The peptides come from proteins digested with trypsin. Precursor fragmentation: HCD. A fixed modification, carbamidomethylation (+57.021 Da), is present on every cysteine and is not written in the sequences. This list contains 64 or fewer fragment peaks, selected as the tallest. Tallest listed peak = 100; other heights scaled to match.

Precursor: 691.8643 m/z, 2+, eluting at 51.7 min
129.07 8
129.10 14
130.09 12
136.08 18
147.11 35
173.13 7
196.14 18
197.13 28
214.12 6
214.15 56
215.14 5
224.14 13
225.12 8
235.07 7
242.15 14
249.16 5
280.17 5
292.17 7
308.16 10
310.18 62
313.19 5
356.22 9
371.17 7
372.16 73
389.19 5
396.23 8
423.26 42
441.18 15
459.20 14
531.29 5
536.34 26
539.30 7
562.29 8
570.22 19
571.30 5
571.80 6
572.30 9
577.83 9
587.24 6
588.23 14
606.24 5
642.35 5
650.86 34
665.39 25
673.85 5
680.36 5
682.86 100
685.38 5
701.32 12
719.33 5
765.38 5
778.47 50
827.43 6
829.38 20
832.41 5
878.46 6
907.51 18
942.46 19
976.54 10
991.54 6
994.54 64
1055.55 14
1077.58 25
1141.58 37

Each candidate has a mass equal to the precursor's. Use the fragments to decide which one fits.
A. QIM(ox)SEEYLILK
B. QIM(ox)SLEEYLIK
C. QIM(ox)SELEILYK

It is C, QIM(ox)SELEILYK. How many b and y ions match? 8 for A, 9 for B and 12 for C.

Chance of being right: 0.99
Fragment annotation:
- 682.86: precursor-H2O²⁺
- 372.16: b3-NH3
- 994.54: y8
- 310.18: y2
- 214.15: a2
- 778.47: y6
- 423.26: y3
- 1141.58: y9
- 147.11: y1
- 536.34: y4
- 665.39: y5
- 1077.58: y9-CH4SO
- 829.38: b7-H2O
- 942.46: b8-H2O
- 136.08: imm(Y)
- 907.51: y7
- 129.10: y1-H2O
- 242.15: b2
- 588.23: b5-NH3
- 1055.55: b9-H2O
- 224.14: b2-H2O
- 130.09: y1-NH3
- 701.32: b6-NH3
- 976.54: y8-H2O
- 356.22: internal LEI
- 225.12: b2-NH3
- 562.29: y9-H2O²⁺
- 371.17: b3-H2O
- 539.30: y9-CH4SO²⁺
- 292.17: y2-H2O
- 235.07: internal M(ox)S
- 571.80: y9²⁺ iso1
- 587.24: b5-H2O
- 571.30: y9²⁺
- 389.19: b3